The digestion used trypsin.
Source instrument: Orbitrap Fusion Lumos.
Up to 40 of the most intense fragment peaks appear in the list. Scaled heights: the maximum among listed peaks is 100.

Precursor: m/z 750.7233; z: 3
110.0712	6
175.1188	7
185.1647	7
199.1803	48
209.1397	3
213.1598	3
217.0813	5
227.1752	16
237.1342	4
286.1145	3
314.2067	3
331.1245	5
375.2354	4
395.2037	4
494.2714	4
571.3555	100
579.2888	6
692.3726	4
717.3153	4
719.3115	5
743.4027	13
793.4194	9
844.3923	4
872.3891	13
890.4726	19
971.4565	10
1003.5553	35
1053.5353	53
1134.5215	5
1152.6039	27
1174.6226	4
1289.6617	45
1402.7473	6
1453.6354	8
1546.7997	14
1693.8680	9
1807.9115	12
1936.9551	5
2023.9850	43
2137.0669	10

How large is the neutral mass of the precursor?
Taking the proton mass 1.00728 off the m/z and then multiplying by 3 gives 2249.148 Da.

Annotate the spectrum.
y1 +R (175.12), y3 +SL (375.24), y5 +PV (571.36), y7 +GD (743.40), y8 +F (890.47), y9 +Y (1053.54), y10 +V (1152.60), y11 +H (1289.66), y12 +I (1402.75), y14 +GS (1546.80), y15 +F (1693.87), y16 +N (1807.91), y17 +E (1936.96), y18 +S (2023.99), y19 +L (2137.07), b2 +IL (227.18), b3 +S (314.21), a2 (199.18), int. HV-CO (209.14), int. SE (217.08), int. HV (237.13), int. SEN (331.12), int. GSIH (395.20), immonium H (110.07)

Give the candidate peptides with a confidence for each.
ILSENFGSIHVYFGDPVSLR 0.99

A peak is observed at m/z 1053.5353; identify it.
The m/z 1053.5353 peak is y9, meaning the last 9 residues (YFGDPVSLR), charge 1+.

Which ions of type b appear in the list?
b2 and b3.

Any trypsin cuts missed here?
None.

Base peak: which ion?
The m/z 571.3555 peak is y5, meaning the last 5 residues (PVSLR), charge 1+.